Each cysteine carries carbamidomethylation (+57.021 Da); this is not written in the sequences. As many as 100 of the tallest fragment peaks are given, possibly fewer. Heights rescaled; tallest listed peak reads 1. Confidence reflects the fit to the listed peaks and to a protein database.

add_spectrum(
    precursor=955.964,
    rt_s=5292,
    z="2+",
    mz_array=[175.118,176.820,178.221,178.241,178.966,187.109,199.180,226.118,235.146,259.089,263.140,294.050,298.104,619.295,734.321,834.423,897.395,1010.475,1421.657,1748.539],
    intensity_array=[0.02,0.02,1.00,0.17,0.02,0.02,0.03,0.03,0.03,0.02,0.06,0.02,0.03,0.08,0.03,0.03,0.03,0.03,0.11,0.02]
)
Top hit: VYVQPQWIYDCVNAR
Match probability: 99%
Modifications: only the fixed ones
Elemental formula: C87H127N23O24S
Calculated mass: 1909.9145 Da
Measured neutral mass: 1909.913 Da
Order not shown by the fragments: V1-Y2, V3-Q4, P5-W7, C11-A14
Matched peaks:
175.118 → y1+
235.146 → a2+
263.140 → b2+
619.295 → y5+
734.321 → y6+
897.395 → y7+
1010.475 → y8+
1421.657 → y11+

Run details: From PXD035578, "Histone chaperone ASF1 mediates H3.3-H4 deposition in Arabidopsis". The material is from Arabidopsis thaliana. The sample: strain: Col-0; method: IP-MS, 140 min gradient, Orbitrap. The digesting enzyme was trypsin. Fragmentation | HCD.